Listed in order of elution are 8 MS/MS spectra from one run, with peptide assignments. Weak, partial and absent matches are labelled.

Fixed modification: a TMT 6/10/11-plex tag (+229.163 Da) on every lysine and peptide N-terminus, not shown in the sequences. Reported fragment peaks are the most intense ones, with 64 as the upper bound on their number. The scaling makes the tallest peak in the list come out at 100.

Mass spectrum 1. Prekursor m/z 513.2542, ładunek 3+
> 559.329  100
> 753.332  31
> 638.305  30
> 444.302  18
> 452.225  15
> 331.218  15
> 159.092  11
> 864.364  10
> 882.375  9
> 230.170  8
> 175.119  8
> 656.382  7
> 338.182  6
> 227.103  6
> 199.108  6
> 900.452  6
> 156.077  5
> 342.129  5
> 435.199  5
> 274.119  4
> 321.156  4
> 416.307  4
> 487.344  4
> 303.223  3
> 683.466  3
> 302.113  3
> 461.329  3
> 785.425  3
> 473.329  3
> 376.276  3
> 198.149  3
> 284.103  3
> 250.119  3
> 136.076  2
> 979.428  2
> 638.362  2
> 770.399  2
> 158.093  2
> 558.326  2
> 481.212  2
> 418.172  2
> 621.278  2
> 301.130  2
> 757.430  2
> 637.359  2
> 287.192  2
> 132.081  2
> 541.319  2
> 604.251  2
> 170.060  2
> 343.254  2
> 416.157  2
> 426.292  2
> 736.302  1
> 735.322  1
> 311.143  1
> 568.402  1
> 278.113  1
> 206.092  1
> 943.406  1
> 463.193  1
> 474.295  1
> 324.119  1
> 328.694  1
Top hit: TLDPEDWNYR
Probability correct: 0.99
Alternatives: none found
Calculated monoisotopic mass: 1536.7412 Da; Precursor mass error: -0.3 ppm; Backbone bonds with an ion: 9 of 9; Species: Drosophila melanogaster
Peak annotations: 136.076 [immonium Y], 158.093 [y1-NH3+], 159.092 [immonium W], 175.119 [y1+], 199.108 [int(PE-CO)], 227.103 [int(PE)], 230.170 [cleaved tag], 250.119 [int(NY-CO)], 274.119 [int(DW-CO)], 278.113 [int(NY)], 301.130 [int(WN)], 302.113 [int(DW)], 303.223 [a1+], 311.143 [y4-NH3++], 321.156 [y2-NH3+], 324.119 [int(DPE-H2O)], 331.218 [b1+], 338.182 [y2+], 342.129 [int(DPE)], 416.157 [int(DWN)], 416.307 [a2+], 426.292 [b2-H2O+], 435.199 [y3-NH3+], 444.302 [b2+], 452.225 [y3+], 481.212 [y7-H2O++], 541.319 [b3-H2O+], 559.329 [b3+], 621.278 [y4-NH3+], 638.305 [y4+], 656.382 [b4+], 735.322 [y5-H2O+], 736.302 [y5-NH3+], 753.332 [y5+], 757.430 [a5+], 785.425 [b5+], 864.364 [y6-H2O+], 882.375 [y6+], 900.452 [b6+], 979.428 [y7+]

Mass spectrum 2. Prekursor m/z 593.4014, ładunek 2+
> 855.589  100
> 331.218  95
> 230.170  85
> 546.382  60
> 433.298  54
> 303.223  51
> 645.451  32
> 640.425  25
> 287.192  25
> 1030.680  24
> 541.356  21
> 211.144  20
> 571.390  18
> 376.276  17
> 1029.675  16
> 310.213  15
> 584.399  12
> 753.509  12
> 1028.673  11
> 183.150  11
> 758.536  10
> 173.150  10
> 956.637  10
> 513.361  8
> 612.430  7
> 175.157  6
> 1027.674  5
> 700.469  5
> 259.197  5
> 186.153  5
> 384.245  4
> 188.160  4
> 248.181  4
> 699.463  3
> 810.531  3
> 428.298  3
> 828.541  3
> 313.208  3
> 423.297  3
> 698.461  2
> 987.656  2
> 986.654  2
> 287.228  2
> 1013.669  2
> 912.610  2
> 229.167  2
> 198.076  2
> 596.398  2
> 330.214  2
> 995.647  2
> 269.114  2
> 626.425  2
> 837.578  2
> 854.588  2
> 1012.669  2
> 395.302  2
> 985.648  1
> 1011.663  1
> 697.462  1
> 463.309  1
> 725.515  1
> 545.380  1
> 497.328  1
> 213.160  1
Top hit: TPIVLGK
Probability correct: 0.60
Alternatives: TPILVGK [0.15]
Peak annotations, assuming the first: 183.150 [int(PI-CO)], 211.144 [int(PI)], 213.160 [int(IV)], 230.170 [cleaved tag], 303.223 [a1+], 310.213 [int(PIV)], 331.218 [b1+], 376.276 [y1+], 423.297 [int(PIVL)], 428.298 [y6++], 433.298 [y2+], 513.361 [a3+], 541.356 [b3+], 546.382 [y3+], 584.399 [precursor-H2O++], 612.430 [a4+], 640.425 [b4+], 645.451 [y4+], 725.515 [a5+], 753.509 [b5+], 758.536 [y5+], 810.531 [b6+], 855.589 [y6+]

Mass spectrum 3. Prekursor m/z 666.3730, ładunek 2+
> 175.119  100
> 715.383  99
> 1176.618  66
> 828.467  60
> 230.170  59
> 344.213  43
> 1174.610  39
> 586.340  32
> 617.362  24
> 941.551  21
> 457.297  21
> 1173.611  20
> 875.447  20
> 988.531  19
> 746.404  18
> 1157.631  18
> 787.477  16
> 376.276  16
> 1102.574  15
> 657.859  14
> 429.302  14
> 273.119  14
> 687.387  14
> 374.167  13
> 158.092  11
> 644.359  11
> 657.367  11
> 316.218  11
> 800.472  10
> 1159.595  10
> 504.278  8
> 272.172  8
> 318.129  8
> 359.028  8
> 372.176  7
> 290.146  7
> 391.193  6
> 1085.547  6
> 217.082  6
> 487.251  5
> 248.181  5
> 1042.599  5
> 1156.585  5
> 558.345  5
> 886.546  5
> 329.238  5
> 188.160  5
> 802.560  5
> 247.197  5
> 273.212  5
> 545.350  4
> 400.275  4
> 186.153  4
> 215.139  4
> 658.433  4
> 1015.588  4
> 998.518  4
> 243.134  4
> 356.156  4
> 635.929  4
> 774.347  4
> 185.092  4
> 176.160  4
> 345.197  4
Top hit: NIEEILTDR
Probability correct: 0.99
Alternatives: none found
Calculated monoisotopic mass: 1330.7295 Da; Precursor mass error: +1.4 ppm; Backbone bonds with an ion: 8 of 8; Species: Drosophila melanogaster
Peak annotations: 158.092 [y1-NH3+], 175.119 [y1+], 215.139 [int(LT)], 217.082 [int(TD)], 230.170 [cleaved tag], 243.134 [int(IE)], 273.119 [y2-NH3+], 290.146 [y2+], 316.218 [a1+], 344.213 [b1+], 372.176 [int(IEE)], 374.167 [y3-NH3+], 391.193 [y3+], 429.302 [a2+], 457.297 [b2+], 487.251 [y4-NH3+], 504.278 [y4+], 558.345 [a3+], 586.340 [b3+], 617.362 [y5+], 657.367 [precursor-H2O++], 657.859 [precursor-NH3++], 687.387 [a4+], 715.383 [b4+], 746.404 [y6+], 800.472 [a5+], 828.467 [b5+], 875.447 [y7+], 941.551 [b6+], 988.531 [y8+], 1042.599 [b7+], 1157.631 [b8+]

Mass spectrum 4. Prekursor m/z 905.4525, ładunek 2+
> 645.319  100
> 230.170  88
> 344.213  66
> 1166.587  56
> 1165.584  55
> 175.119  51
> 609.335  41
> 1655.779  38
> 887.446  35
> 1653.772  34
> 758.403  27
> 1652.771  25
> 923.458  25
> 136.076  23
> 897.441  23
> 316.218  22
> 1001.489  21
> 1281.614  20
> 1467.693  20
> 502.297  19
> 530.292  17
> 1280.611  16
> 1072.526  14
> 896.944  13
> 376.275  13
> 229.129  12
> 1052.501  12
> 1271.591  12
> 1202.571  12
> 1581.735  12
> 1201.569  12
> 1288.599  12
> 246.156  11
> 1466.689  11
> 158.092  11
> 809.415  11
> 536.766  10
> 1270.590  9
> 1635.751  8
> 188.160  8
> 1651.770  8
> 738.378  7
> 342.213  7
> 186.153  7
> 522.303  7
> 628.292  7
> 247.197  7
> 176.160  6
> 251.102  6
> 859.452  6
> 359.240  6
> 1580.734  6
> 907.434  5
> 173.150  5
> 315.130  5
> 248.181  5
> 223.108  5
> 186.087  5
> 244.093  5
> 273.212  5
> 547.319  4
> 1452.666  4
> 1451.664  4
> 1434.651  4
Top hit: NWDLENAESYIAR
Probability correct: 0.99
Alternatives: none found
Calculated monoisotopic mass: 1808.8896 Da; Precursor mass error: +0.5 ppm; Backbone bonds with an ion: 12 of 12
Peak annotations: 136.076 [immonium Y], 158.092 [y1-NH3+], 175.119 [y1+], 186.087 [int(NA)], 223.108 [int(SY-CO)], 229.129 [y2-NH3+], 230.170 [cleaved tag], 244.093 [int(EN)], 246.156 [y2+], 251.102 [int(SY)], 315.130 [int(ENA)], 316.218 [a1+], 342.213 [y3-NH3+], 344.213 [b1+], 359.240 [y3+], 502.297 [a2+], 522.303 [y4+], 530.292 [b2+], 609.335 [y5+], 628.292 [b3-NH3+], 645.319 [b3+], 738.378 [y6+], 758.403 [b4+], 809.415 [y7+], 859.452 [a5+], 887.446 [b5+], 896.944 [precursor-NH3++], 897.441 [precursor-NH3++ isotope], 923.458 [y8+], 1001.489 [b6+], 1052.501 [y9+], 1072.526 [b7+], 1165.584 [y10+], 1166.587 [y10+ isotope], 1201.569 [b8+], 1202.571 [b8+ isotope], 1270.590 [b9-H2O+], 1271.591 [b9-H2O+ isotope], 1280.611 [y11+], 1281.614 [y11+ isotope], 1288.599 [b9+], 1451.664 [b10+], 1452.666 [b10+ isotope], 1466.689 [y12+]

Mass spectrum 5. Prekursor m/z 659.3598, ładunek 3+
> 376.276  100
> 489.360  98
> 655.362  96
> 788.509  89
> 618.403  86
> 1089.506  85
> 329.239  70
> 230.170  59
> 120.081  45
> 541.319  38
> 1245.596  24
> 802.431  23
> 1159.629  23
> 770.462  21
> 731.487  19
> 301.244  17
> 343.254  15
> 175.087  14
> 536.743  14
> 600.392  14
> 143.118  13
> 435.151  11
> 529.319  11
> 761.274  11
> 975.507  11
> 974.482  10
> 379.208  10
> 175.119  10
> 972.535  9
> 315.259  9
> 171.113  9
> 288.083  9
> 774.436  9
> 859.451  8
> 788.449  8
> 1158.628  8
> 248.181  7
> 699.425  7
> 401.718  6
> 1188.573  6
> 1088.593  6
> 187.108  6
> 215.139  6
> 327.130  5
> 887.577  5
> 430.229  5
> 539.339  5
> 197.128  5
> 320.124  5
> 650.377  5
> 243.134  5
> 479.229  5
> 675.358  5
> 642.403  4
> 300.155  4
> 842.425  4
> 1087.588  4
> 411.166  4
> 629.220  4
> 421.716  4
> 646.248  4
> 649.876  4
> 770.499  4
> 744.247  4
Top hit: VPDNFGDDVGLELK
Probability correct: 0.99
Alternatives: none found
Calculated monoisotopic mass: 1975.0668 Da; Precursor mass error: -4.7 ppm; Backbone bonds with an ion: 12 of 13; Species: Drosophila melanogaster
Peak annotations: 120.081 [immonium F], 143.118 [int(GL-CO)], 171.113 [int(GL)], 215.139 [int(LE-CO)], 230.170 [cleaved tag], 243.134 [int(LE)], 288.083 [int(GDD)], 300.155 [int(GLE)], 301.244 [a1+], 320.124 [int(FGD)], 327.130 [int(PDN)], 329.239 [b1+], 376.276 [y1+], 435.151 [int(FGDD)], 489.360 [y2+], 541.319 [b3+], 600.392 [y3-H2O+], 618.403 [y3+], 646.248 [int(PDNFGD)], 655.362 [b4+], 731.487 [y4+], 770.499 [y5-H2O+], 774.436 [a5+], 788.509 [y5+], 802.431 [b5+], 842.425 [b6-NH3+], 859.451 [b6+], 887.577 [y6+], 974.482 [b7+], 1089.506 [b8+], 1188.573 [b9+], 1245.596 [b10+]

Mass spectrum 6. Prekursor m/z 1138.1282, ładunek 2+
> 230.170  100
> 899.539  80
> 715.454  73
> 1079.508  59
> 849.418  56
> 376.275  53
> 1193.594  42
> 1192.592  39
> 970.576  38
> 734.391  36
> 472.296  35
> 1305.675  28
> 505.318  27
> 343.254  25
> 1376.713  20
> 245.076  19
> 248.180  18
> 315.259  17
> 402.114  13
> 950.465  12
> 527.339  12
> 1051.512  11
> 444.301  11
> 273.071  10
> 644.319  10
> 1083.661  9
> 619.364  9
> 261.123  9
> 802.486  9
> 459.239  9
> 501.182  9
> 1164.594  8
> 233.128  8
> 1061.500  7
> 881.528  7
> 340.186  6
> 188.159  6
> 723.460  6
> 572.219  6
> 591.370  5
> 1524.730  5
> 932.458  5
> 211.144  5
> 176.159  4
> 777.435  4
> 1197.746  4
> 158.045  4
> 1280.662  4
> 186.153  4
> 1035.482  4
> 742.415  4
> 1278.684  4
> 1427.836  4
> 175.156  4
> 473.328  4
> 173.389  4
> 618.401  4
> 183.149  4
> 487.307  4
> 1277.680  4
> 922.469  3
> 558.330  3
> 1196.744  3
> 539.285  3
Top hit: LEFDDTELLAPSPLEK
Probability correct: 0.99
Alternatives: none found
Calculated monoisotopic mass: 2274.2401 Da; Precursor mass error: +0.8 ppm; Backbone bonds with an ion: 15 of 15; Species: Drosophila melanogaster
Peak annotations: 183.149 [int(PL-CO)], 211.144 [int(PL)], 230.170 [cleaved tag], 315.259 [a1+], 340.186 [int(PLE)], 343.254 [b1+], 376.275 [y1+], 444.301 [a2+], 472.296 [b2+], 487.307 [y2-H2O+], 505.318 [y2+], 591.370 [a3+], 618.401 [y3+], 619.364 [b3+], 715.454 [y4+], 734.391 [b4+], 802.486 [y5+], 849.418 [b5+], 881.528 [y6-H2O+], 899.539 [y6+], 922.469 [a6+], 932.458 [b6-H2O+], 950.465 [b6+], 970.576 [y7+], 1051.512 [a7+], 1061.500 [b7-H2O+], 1079.508 [b7+], 1083.661 [y8+], 1164.594 [a8+], 1192.592 [b8+], 1193.594 [b8+ isotope], 1196.744 [y9+], 1197.746 [y9+ isotope], 1277.680 [a9+], 1278.684 [a9+ isotope], 1305.675 [b9+], 1376.713 [b10+]

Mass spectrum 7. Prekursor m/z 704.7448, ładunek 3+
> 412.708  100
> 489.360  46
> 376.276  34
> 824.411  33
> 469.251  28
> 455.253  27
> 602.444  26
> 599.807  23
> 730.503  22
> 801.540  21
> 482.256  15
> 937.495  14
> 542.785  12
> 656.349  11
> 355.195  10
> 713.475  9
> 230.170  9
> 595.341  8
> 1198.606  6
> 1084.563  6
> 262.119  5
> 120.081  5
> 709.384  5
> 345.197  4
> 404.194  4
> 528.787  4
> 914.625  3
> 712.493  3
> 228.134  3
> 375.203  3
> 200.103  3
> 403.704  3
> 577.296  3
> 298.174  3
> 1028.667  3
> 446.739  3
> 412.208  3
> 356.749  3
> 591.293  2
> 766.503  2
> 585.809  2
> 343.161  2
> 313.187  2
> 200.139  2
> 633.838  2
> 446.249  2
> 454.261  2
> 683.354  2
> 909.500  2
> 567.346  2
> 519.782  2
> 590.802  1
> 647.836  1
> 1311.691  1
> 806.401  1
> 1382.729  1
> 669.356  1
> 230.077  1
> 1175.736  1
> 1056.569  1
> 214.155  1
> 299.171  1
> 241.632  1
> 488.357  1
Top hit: DHLNDIFNLAQLLK
Probability correct: 0.99
Alternatives: none found
Calculated monoisotopic mass: 2111.2145 Da; Precursor mass error: -0.9 ppm; Backbone bonds with an ion: 13 of 13; Species: Drosophila melanogaster
Peak annotations: 120.081 [immonium F], 200.103 [int(AQ)], 200.139 [int(LN-CO)], 228.134 [int(LN)], 230.077 [int(ND)], 230.170 [cleaved tag], 241.632 [b2++], 262.119 [int(FN)], 298.174 [b3++], 299.171 [int(NLA)], 313.187 [int(LAQ)], 343.161 [int(LND)], 345.197 [b1+], 355.195 [b4++], 375.203 [int(IFN)], 376.276 [y1+], 403.704 [b5-H2O++], 404.194 [b5-NH3++], 412.708 [b5++], 454.261 [a2+], 469.251 [b6++], 482.256 [b2+], 489.360 [y2+], 542.785 [b7++], 567.346 [a3+], 590.802 [b8-H2O++], 591.293 [b8-NH3++], 595.341 [b3+], 599.807 [b8++], 602.444 [y3+], 647.836 [b9-NH3++], 656.349 [b9++], 683.354 [b10-NH3++], 709.384 [b4+], 712.493 [y4-H2O+], 713.475 [y4-NH3+], 730.503 [y4+], 801.540 [y5+], 806.401 [b5-H2O+], 824.411 [b5+], 909.500 [a6+], 914.625 [y6+], 937.495 [b6+], 1028.667 [y7+], 1056.569 [a7+], 1084.563 [b7+], 1175.736 [y8+], 1198.606 [b8+], 1311.691 [b9+], 1382.729 [b10+]

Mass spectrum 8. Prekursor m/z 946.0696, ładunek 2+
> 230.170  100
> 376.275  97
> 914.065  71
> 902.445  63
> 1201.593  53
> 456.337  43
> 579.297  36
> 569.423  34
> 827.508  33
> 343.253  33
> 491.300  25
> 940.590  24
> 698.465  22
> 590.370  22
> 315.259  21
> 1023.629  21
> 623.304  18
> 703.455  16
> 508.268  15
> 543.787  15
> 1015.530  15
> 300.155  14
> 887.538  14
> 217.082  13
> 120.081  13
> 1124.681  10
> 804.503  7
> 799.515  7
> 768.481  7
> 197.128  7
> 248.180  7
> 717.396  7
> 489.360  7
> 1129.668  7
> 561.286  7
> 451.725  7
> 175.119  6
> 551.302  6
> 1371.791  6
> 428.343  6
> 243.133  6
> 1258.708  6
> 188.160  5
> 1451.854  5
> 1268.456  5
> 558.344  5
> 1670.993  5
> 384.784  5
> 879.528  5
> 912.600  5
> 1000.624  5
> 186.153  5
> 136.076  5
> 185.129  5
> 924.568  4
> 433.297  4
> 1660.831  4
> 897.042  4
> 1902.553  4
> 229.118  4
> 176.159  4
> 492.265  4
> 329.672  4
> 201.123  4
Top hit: LLLEELM[Oxidation]TIVDK
Probability correct: 0.99
Alternatives: none found
Calculated monoisotopic mass: 1890.1153 Da; Precursor mass error: +4.9 ppm; Backbone bonds with an ion: 11 of 11
Peak annotations: 230.170 [cleaved tag], 315.259 [a1+], 343.253 [b1+], 376.275 [y1+], 428.343 [a2+], 456.337 [b2+], 491.300 [y2+], 569.423 [b3+], 590.370 [y3+], 698.465 [b4+], 703.455 [y4+], 799.515 [a5+], 804.503 [y5+], 827.508 [b5+], 887.538 [y6-CH4SO+], 912.600 [a6+], 914.065 [precursor-CH4SO++], 940.590 [b6+], 1000.624 [y7-CH4SO+], 1023.629 [b7-CH4SO+], 1124.681 [b8-CH4SO+], 1129.668 [y8-CH4SO+], 1258.708 [y9-CH4SO+], 1371.791 [y10-CH4SO+], 1451.854 [b11-CH4SO+]

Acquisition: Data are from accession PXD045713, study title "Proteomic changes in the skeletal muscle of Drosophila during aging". Taxon: Drosophila melanogaster. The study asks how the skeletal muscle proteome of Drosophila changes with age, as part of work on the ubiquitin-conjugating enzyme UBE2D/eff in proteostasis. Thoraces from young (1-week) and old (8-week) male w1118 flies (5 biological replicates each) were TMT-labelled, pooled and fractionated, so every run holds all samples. Conditions of this sample: run type: fraction series; strain: w1118; material: thorax (skeletal muscle), male; mixed conditions: age 1 week and 8 weeks; fraction: 12. Protein digestion was performed with trypsin. The measurements used Orbitrap Fusion as the mass spectrometer and HCD for fragmentation.